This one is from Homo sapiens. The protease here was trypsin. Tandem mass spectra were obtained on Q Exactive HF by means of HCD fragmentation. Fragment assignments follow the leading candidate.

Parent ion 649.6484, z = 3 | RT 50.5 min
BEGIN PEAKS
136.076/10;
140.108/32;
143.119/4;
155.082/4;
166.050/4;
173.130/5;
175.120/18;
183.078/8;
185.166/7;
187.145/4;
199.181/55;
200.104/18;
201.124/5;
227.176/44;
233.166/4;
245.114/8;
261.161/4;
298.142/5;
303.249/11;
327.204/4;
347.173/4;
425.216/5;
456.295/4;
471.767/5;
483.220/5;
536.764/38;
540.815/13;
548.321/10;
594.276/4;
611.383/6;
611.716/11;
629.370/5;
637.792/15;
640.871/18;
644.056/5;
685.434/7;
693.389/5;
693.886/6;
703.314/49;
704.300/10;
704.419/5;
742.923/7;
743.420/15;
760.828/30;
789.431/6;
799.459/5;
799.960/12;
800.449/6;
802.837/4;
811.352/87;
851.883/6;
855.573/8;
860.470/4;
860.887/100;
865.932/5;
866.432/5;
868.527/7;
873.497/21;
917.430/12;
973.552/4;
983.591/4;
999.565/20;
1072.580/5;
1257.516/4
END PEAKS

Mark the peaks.
136.076 [Y immonium], 173.130 [internal VT-CO], 175.120 [y1], 199.181 [a2], 201.124 [internal VT], 227.176 [b2], 425.216 [y3], 536.764 [y8++], 594.276 [y9++], 637.792 [y10++], 703.314 [y11++], 760.828 [y12++], 802.837 [y13-NH3++], 811.352 [y13++], 851.883 [y14-H2O++], 860.887 [y14++], 917.430 [y15++]

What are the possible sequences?
* LLVTDMSDAEQYRSYR, probability 99%